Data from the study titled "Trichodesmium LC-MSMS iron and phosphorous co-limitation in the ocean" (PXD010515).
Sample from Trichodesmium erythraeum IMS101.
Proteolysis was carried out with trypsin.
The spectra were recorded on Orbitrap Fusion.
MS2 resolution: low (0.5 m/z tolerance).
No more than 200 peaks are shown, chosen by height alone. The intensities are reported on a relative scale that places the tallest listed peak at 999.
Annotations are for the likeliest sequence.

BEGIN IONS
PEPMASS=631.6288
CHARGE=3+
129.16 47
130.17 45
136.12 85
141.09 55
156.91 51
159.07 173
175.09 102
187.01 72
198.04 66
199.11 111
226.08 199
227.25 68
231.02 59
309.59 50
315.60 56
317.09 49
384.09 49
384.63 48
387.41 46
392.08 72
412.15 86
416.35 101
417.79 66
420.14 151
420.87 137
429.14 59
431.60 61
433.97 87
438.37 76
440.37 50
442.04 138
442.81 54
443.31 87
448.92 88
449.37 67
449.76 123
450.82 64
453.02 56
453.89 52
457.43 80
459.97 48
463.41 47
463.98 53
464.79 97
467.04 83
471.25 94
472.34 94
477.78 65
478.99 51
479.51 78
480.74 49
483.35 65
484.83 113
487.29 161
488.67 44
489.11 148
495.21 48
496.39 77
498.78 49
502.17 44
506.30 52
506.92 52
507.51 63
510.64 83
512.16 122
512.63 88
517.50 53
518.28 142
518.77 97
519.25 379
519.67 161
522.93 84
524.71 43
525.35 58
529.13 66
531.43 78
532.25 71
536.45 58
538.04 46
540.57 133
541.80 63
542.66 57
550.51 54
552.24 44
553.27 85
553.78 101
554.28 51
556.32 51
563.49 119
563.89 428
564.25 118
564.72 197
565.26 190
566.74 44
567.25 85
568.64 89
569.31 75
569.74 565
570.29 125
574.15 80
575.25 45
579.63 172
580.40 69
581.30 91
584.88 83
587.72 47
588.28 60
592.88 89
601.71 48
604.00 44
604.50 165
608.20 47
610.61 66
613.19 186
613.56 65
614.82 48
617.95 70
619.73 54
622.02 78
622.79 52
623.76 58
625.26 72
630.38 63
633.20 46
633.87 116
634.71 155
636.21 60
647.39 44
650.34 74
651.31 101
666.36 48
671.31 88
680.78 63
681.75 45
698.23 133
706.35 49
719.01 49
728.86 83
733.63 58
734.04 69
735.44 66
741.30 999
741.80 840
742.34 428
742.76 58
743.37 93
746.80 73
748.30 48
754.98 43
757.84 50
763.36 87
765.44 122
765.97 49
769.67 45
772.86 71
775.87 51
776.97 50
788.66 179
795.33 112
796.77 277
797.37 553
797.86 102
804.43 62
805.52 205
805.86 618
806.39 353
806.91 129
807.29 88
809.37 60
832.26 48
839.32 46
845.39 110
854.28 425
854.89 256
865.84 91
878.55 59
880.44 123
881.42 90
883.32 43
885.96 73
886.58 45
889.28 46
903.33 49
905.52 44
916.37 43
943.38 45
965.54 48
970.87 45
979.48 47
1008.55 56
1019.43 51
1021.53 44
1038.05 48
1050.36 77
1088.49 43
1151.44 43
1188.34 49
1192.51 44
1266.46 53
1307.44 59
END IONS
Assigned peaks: imm. Y at 136.12, a2 at 159.07, y1 at 175.09, b2 at 187.01, b4 at 412.15, y9^2+ at 519.25, y15^3+ at 569.74, y6 at 650.34, y12^2+ at 698.23, y13^2+ at 741.30, y14^2+ at 805.86, y15^2+ at 854.28, y8 at 880.44
Candidate peptides:
- GEPQSENDRTEAALGYR (99%)
Modified residues: none | Formula: C77H121N25O31 | Calculated monoisotopic mass: 1891.8660 Da | Precursor mass error: -0.8 ppm | Matched intensity: 19% | Bonds covered: 8 of 16 | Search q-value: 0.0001 | From protein: Carbohydrate-selective porin OprB (Tery_4466, Q10WC1) | Organism: Trichodesmium erythraeum | Observed mass: 1891.865 Da